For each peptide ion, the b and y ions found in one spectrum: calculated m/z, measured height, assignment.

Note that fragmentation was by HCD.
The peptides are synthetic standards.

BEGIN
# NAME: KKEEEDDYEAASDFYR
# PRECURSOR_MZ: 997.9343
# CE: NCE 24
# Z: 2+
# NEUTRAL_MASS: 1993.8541
1) (175.119 22) <y1>
2) (257.197 31) <b2>
3) (338.182 7) <y2>
4) (386.240 16) <b3>
5) (485.251 50) <y3>
6) (515.282 16) <b4>
7) (600.278 9) <y4>
8) (644.325 25) <b5>
9) (687.310 18) <y5>
10) (758.347 16) <y6>
11) (759.352 39) <b6>
12) (829.384 40) <y7>
13) (874.379 62) <b7>
14) (933.887 100) <y15 2+>
15) (958.427 24) <y8>
16) (1037.442 13) <b8>
17) (1121.490 50) <y9>
18) (1166.485 19) <b9>
19) (1236.517 28) <y10>
20) (1237.522 11) <b10>
21) (1308.559 8) <b11>
22) (1351.544 16) <y11>
23) (1480.586 6) <y12>
END

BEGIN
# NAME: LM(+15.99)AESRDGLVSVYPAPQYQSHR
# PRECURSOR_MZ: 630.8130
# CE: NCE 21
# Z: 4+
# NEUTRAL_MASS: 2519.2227
1) (261.127 25) <b2>
2) (332.164 9) <b3>
3) (399.210 5) <y3>
4) (458.225 82) <y7 2+>
5) (493.744 4) <y8 2+>
6) (495.240 29) <b9 2+>
7) (511.260 12) <y13 3+>
8) (527.268 8) <y4>
9) (542.270 55) <y9 2+>
10) (544.774 27) <b10 2+>
11) (588.290 18) <b11 2+>
12) (623.802 54) <y10 2+>
13) (637.824 15) <b12 2+>
14) (673.336 18) <y11 2+>
15) (687.348 9) <y18 3+>
16) (690.332 10) <y5>
17) (716.852 60) <y12 2+>
18) (719.356 25) <b13 2+>
19) (730.363 21) <y19 3+>
20) (754.042 100) <y20 3+>
21) (766.386 17) <y13 2+>
22) (767.882 5) <b14 2+>
23) (818.390 5) <y6>
24) (915.443 28) <y7>
25) (989.472 13) <b9>
26) (1083.533 10) <y9>
27) (1274.641 4) <b12>
END

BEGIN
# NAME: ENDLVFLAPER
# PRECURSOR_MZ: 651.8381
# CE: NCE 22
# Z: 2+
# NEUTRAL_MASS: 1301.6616
1) (175.119 2) <y1>
2) (244.093 7) <b2>
3) (304.162 1) <y2>
4) (359.120 23) <b3>
5) (366.706 1) <y6 2+>
6) (401.214 56) <y3>
7) (416.240 1) <y7 2+>
8) (472.782 1) <y8 2+>
9) (530.295 1) <y9 2+>
10) (571.272 27) <b5>
11) (585.336 35) <y5>
12) (587.317 1) <y10 2+>
13) (718.341 6) <b6>
14) (732.404 100) <y6>
15) (831.472 35) <y7>
16) (902.462 5) <b8>
17) (944.556 5) <y8>
18) (999.515 1) <b9>
19) (1059.583 6) <y9>
20) (1128.557 1) <b10>
21) (1173.626 1) <y10>
END

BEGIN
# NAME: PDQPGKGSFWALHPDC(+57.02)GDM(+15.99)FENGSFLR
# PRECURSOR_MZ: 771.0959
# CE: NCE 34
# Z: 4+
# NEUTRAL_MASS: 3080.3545
1) (175.119 27) <y1>
2) (213.087 29) <b2>
3) (218.139 2) <y3 2+>
4) (288.203 12) <y2>
5) (312.161 6) <b6 2+>
6) (341.146 47) <b3>
7) (435.271 12) <y3>
8) (495.220 2) <b5>
9) (522.303 14) <y4>
10) (545.263 3) <b15 3+>
11) (579.325 51) <y5>
12) (586.280 2) <b11 2+>
13) (623.315 3) <b6>
14) (655.956 27) <b18 3+>
15) (680.336 3) <b7>
16) (693.368 100) <y6>
17) (704.968 2) <b19 3+>
18) (711.352 11) <b13 2+>
19) (767.368 3) <b8>
20) (817.392 4) <b15 2+>
21) (822.410 40) <y7>
22) (914.437 6) <b9>
23) (969.479 22) <y8>
24) (983.431 29) <b18 2+>
25) (1056.949 14) <b19 2+>
26) (1171.553 4) <b11>
27) (1284.637 8) <b12>
28) (1421.696 8) <b13>
END

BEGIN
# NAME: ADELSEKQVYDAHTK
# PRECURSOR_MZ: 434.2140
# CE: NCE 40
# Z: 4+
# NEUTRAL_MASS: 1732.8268
1) (147.113 43) <y1>
2) (187.071 100) <b2>
3) (193.113 20) <y3 2+>
4) (228.632 18) <y4 2+>
5) (248.160 78) <y2>
6) (316.114 16) <b3>
7) (385.219 73) <y3>
8) (456.257 90) <y4>
9) (571.283 90) <y5>
10) (734.347 89) <y6>
11) (833.415 43) <y7>
12) (961.474 19) <y8>
13) (1089.569 11) <y9>
END

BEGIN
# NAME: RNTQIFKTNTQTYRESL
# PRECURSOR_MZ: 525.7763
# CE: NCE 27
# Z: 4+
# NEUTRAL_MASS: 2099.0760
1) (132.102 39) <y1>
2) (219.134 6) <y2>
3) (250.632 18) <b4 2+>
4) (271.151 7) <b2>
5) (307.174 4) <b5 2+>
6) (372.199 21) <b3>
7) (384.698 6) <y6 2+>
8) (402.219 10) <b10 3+>
9) (478.588 6) <b12 3+>
10) (495.280 8) <b8 2+>
11) (500.258 74) <b4>
12) (504.278 27) <y4>
13) (552.301 31) <b9 2+>
14) (584.976 6) <b14 3+>
15) (602.825 17) <b10 2+>
16) (613.342 28) <b5>
17) (627.990 10) <b15 3+>
18) (657.001 30) <b16 3+>
19) (666.855 12) <b11 2+>
20) (667.341 70) <y5>
21) (670.844 6) <y11 2+>
22) (744.378 17) <y12 2+>
23) (760.410 19) <b6>
24) (768.389 100) <y6>
25) (800.920 6) <y13 2+>
26) (896.447 7) <y7>
END

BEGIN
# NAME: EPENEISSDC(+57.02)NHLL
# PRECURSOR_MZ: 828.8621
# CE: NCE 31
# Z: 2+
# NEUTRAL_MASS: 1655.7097
1) (227.103 5) <b2>
2) (245.186 2) <y2>
3) (382.245 13) <y3>
4) (470.188 8) <b4>
5) (496.288 4) <y4>
6) (599.231 5) <b5>
7) (656.318 13) <y5>
8) (706.773 4) <b12 2+>
9) (712.315 3) <b6>
10) (764.341 8) <y13 2+>
11) (771.345 12) <y6>
12) (858.377 22) <y7>
13) (945.409 100) <y8>
14) (1058.494 40) <y9>
15) (1187.536 10) <y10>
16) (1301.579 7) <y11>
17) (1430.622 6) <y12>
END

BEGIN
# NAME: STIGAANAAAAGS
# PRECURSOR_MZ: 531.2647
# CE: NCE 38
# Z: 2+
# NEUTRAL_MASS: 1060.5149
1) (106.050 100) <y1>
2) (163.071 90) <y2>
3) (189.087 72) <b2>
4) (234.108 23) <y3>
5) (305.146 6) <y4>
6) (359.193 7) <b4>
7) (430.230 10) <b5>
8) (615.310 24) <b7>
9) (686.347 48) <b8>
10) (757.384 11) <b9>
END

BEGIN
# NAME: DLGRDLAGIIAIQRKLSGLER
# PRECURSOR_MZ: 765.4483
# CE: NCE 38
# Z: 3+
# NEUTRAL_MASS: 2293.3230
1) (175.119 100) <y1>
2) (229.118 23) <b2>
3) (286.140 11) <b3>
4) (304.162 5) <y2>
5) (442.241 8) <b4>
6) (557.268 8) <b5>
7) (561.299 8) <y5>
8) (670.352 6) <b6>
9) (674.383 11) <y6>
10) (777.478 7) <y14 2+>
11) (798.410 19) <b8>
12) (802.478 15) <y7>
13) (812.996 19) <y15 2+>
14) (869.539 19) <y16 2+>
15) (911.495 17) <b9>
16) (927.052 13) <y17 2+>
17) (939.550 6) <b18 2+>
18) (1024.579 7) <b10>
19) (1060.613 11) <b20 2+>
20) (1095.616 9) <b11>
END

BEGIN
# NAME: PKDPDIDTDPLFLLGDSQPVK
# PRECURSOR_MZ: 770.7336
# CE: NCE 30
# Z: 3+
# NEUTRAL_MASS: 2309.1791
1) (147.113 13) <y1>
2) (226.155 12) <b2>
3) (341.182 6) <b3>
4) (343.234 41) <y3>
5) (391.190 3) <b7 2+>
6) (422.232 4) <y8 2+>
7) (471.293 5) <y4>
8) (499.227 11) <b9 2+>
9) (547.754 6) <b10 2+>
10) (553.262 6) <b5>
11) (558.325 17) <y5>
12) (604.296 9) <b11 2+>
13) (657.377 4) <y12 2+>
14) (666.346 12) <b6>
15) (673.352 12) <y6>
16) (677.830 14) <b12 2+>
17) (730.373 100) <y7>
18) (734.372 6) <b13 2+>
19) (781.373 11) <b7>
20) (790.914 4) <b14 2+>
21) (843.457 67) <y8>
22) (882.420 7) <b8>
23) (920.454 5) <b17 2+>
24) (956.541 31) <y9>
25) (985.509 6) <y18 2+>
26) (997.447 20) <b9>
27) (1094.500 6) <b10>
28) (1103.609 20) <y10>
29) (1207.584 16) <b11>
30) (1354.652 17) <b12>
31) (1467.737 8) <b13>
END

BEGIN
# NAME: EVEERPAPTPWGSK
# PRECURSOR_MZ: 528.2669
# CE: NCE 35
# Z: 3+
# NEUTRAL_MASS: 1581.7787
1) (147.113 12) <y1>
2) (229.118 5) <b2>
3) (234.145 14) <y2>
4) (287.653 16) <y5 2+>
5) (291.166 42) <y3>
6) (358.161 1) <b3>
7) (386.703 5) <y7 2+>
8) (470.748 1) <y9 2+>
9) (477.246 25) <y4>
10) (548.799 12) <y10 2+>
11) (574.298 100) <y5>
12) (613.320 25) <y11 2+>
13) (643.305 1) <b5>
14) (675.346 13) <y6>
15) (677.841 61) <y12 2+>
16) (727.375 7) <y13 2+>
17) (772.399 25) <y7>
18) (811.394 3) <b7>
19) (843.436 3) <y8>
20) (940.489 7) <y9>
END